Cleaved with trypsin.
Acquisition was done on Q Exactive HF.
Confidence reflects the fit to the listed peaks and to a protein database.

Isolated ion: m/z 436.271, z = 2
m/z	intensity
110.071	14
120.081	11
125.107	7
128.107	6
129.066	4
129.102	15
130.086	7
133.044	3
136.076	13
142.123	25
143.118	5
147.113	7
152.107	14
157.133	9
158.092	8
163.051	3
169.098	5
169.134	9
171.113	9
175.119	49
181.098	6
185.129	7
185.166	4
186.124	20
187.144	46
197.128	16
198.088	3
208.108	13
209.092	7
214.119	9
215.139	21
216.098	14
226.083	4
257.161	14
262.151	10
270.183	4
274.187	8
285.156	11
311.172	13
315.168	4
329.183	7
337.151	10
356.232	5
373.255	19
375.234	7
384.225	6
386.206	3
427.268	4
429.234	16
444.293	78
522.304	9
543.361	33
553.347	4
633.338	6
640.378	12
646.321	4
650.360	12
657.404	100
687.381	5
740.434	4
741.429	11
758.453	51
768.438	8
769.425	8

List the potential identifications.
LTNVAVVR
How sure: near certain

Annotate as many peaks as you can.
143.118 (internal VA-CO), 158.092 (y1-NH3+), 171.113 (internal VA), 175.119 (y1+), 186.124 (internal NV-CO), 187.144 (a2+), 197.128 (b2-H2O+), 198.088 (internal TN-H2O), 214.119 (internal NV), 215.139 (b2+), 216.098 (internal TN), 257.161 (y2-NH3+), 270.183 (internal VAV), 274.187 (y2+), 285.156 (internal NVA), 311.172 (b3-H2O+), 315.168 (internal TNV), 329.183 (b3+), 356.232 (y3-NH3+), 373.255 (y3+), 384.225 (internal NVAV), 386.206 (internal TNVA), 427.268 (precursor-H2O++), 444.293 (y4+), 543.361 (y5+), 640.378 (y6-NH3+), 657.404 (y6+), 740.434 (y7-H2O+), 741.429 (y7-NH3+), 758.453 (y7+)

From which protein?
Ribosome maturation protein SBDS (SBDS, Q9Y3A5), residues 12 to 19.

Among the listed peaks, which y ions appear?
y1, y2, y3, y4, y5, y6 and y7.

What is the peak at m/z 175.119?
At m/z 175.119: y1+, corresponding to the last residue (R), charge 1+.

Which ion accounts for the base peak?
m/z: 657.404 | Ion: y6+ | Description: the last 6 residues (NVAVVR), charge 1+